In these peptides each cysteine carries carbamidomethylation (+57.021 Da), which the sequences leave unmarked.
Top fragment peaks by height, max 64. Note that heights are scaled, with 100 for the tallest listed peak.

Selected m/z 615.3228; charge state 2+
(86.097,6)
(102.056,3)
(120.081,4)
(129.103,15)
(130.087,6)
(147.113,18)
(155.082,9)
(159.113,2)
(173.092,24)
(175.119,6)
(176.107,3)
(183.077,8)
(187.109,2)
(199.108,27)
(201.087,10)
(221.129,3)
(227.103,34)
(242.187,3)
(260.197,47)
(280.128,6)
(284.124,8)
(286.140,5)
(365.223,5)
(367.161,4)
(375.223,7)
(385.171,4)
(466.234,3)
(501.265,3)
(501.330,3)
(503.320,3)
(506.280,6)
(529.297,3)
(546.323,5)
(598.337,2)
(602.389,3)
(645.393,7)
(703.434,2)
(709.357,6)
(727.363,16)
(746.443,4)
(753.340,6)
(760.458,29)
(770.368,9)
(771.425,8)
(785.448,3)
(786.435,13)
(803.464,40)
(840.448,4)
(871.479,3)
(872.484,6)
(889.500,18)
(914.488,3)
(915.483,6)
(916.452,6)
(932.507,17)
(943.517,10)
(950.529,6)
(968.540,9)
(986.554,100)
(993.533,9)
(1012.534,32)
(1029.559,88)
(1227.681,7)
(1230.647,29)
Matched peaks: y1 = 147.11, y2 = 260.20, y3 = 375.22, y4 = 546.32, y5 = 645.39, y6 = 746.44, y7 = 803.46, y8 = 932.51, y9 = 1029.56, b2 = 201.09, y1-H2O = 129.10, y1-NH3 = 130.09, y2-H2O = 242.19, y4-NH3 = 529.30, y7-H2O = 785.45, y7-NH3 = 786.44, y8-H2O = 914.49, y8-NH3 = 915.48, y9-NH3 = 1012.53, y9-H2O^2+ = 506.28, b2-H2O = 183.08, b3-H2O = 280.13, a1 = 102.06, a2 = 173.09, internal PE-CO = 199.11, internal PE = 227.10, internal PEG = 284.12, internal PEGT = 385.17, immonium L/I = 86.10
Ranking:
1. EAPEGTVK(carb)DIK (prob. 0.90)
Modified residues: carbamylation on K8; Molecular formula: C52H88N14O20; Calculated mass: 1228.6299 Da; Share of listed intensity explained: 57%; Measured neutral mass: 1228.631 Da; Residues whose order the peaks leave open: E1-A2

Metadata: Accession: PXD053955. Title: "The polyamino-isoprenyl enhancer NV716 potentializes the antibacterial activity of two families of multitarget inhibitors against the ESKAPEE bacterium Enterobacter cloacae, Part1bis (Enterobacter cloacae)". Species of origin: Enterobacter cloacae. The sample: strain: ATCC 23355; material: cell lysate; extract: streptavidin enrichment of click-labelled proteins. Peptides were generated by digestion with trypsin. Spectrometer: Q Exactive Plus. Fragment peaks have been charge-reduced to 1+ wherever their charge could be determined.